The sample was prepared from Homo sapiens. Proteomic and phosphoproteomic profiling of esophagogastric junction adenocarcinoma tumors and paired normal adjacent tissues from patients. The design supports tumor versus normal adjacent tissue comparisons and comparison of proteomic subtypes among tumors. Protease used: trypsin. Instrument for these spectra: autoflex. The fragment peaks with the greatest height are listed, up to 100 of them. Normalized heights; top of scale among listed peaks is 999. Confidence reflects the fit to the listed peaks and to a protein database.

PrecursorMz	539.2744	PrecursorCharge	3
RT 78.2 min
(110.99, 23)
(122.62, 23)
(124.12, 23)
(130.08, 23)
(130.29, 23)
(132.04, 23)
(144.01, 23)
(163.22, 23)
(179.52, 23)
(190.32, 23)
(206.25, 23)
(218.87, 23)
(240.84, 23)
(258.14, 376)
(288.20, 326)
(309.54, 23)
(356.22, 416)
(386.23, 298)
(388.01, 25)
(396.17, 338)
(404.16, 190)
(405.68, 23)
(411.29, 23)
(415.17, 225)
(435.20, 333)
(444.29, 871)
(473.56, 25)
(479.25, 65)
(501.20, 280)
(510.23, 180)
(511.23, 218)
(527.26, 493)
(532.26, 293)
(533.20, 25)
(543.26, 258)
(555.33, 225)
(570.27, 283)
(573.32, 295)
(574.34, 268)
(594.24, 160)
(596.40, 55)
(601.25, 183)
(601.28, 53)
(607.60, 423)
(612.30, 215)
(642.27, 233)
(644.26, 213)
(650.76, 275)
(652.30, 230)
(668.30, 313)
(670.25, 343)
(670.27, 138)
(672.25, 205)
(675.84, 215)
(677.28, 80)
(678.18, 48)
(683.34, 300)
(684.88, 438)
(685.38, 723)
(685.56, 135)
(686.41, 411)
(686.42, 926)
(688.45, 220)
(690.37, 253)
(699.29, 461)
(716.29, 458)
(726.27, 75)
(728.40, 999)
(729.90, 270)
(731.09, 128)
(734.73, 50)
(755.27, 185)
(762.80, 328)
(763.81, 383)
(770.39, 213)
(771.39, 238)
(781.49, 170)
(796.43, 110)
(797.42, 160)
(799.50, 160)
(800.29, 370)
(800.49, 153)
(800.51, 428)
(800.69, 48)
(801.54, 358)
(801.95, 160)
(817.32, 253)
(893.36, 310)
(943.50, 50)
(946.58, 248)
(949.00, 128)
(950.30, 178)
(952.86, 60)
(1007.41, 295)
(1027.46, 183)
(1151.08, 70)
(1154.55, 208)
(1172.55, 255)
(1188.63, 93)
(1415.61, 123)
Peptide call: C(cam)SGVEHFILEVIGR (very high, 99%)
Modified residues: carbamidomethylation on C1
Formula: C71H114N20O21S
Calculated monoisotopic mass: 1614.8188 Da
Error: -10.8 ppm
Share of listed intensity explained: 32%
Protein match: Protein O-glucosyltransferase 1 (POGLUT1, Q8NBL1)
Residues: 108-121
Organism: Homo sapiens
Order not fixed by the main ion series: G3-V4, L9-E10, V11-R14
Fragment assignments:
- 356.22: internal ILE
- 404.16: b4+
- 444.29: y4+
- 527.26: internal EHFI
- 533.20: b5+
- 555.33: y5-H2O+
- 670.25: b6+
- 684.88: y12++
- 685.38: y12++ isotope
- 686.42: y6+
- 728.40: y13++
- 781.49: y7-H2O+
- 799.50: y7+
- 817.32: b7+
- 946.58: y8+
- 1154.55: b10-H2O+
- 1172.55: b10+